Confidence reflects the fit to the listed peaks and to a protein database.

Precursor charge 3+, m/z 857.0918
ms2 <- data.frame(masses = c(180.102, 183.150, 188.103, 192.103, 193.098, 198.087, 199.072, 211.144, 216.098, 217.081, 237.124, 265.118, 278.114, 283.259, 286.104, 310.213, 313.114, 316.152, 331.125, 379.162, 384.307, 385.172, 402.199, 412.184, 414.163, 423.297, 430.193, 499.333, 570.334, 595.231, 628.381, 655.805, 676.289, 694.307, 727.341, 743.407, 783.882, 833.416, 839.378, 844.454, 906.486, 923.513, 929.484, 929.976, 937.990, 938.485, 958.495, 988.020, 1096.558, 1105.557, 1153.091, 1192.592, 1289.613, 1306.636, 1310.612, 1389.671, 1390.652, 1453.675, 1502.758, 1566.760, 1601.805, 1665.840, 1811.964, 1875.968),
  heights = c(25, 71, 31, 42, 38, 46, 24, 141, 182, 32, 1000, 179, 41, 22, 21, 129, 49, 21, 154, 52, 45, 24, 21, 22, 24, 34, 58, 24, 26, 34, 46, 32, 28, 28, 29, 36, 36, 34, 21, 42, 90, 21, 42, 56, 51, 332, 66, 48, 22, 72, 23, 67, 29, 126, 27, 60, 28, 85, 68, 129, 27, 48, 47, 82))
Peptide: TYNTDVPLVLM(+15.99)NSFNTDEDTK(+4.03)K(+4.03) (99%)
Modified residues: oxidation on M11, a SILAC label on K21 and a SILAC label on K22 | Calculated mass: 2568.2505 Da | Error: +1.2 ppm | Share of listed intensity explained: 90% | Bond coverage: 17 of 21 | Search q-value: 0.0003 | From protein: UTP--glucose-1-phosphate uridylyltransferase (UGP2, Q16851) | Protein positions: 152-173
Peak assignments: 237.124 a2+ | 938.485 y16++ | 216.098 int. NT | 265.118 b2+ | 331.125 int. NTD | 211.144 int. PL | 310.213 int. VPL | 1566.760 y13+ | 1306.636 y11+ | 906.486 y16-CH4SO++ | 1453.675 y12+ | 1875.968 y16+ | 1105.557 y9+ | 183.150 int. PL-CO | 1502.758 y13-CH4SO+ | 1192.592 y10+ | 958.495 y8+ | 1389.671 y12-CH4SO+ | 430.193 int. NTDV | 929.976 y16-NH3++ | 379.162 b3+ | 313.114 int. NTD-H2O | 988.020 y17++ | 1665.840 y14+ | 1811.964 y16-CH4SO+ | 198.087 int. NT-H2O | 628.381 y5+ | 384.307 y3+ | 929.484 y16-H2O++ | 844.454 y7+ | 278.114 int. YN | 783.882 y13++ | 743.407 y6+ | 423.297 int. PLVL | 833.416 y14++ | 595.231 b5+ | 217.081 int. TD | 188.103 int. NT-CO | 727.341 y12++ | 1289.613 y11-NH3+ | 694.307 b6+ | 676.289 b6-H2O+ | 570.334 int. PLVLM(+15.99) | 199.072 int. TD-H2O | 499.333 y4+ | 1153.091 y20++ | 283.259 y2+ | 316.152 int. TDV

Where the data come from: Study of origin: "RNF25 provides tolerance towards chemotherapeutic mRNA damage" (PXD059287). The sample under study is from Homo sapiens. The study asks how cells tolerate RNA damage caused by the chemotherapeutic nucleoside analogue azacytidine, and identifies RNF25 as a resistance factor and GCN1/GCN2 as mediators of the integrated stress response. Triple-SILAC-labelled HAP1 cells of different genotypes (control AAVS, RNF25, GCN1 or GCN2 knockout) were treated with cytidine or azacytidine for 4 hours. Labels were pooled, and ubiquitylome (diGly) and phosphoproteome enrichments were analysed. Recorded for this sample: strain: HAP1; material: cells; dose: 5 µM; time: 4 hours; extract: diGly (ubiquitin remnant) peptide enrichment. For digestion, trypsin was used. Instrument = Q Exactive Plus; fragmentation = HCD.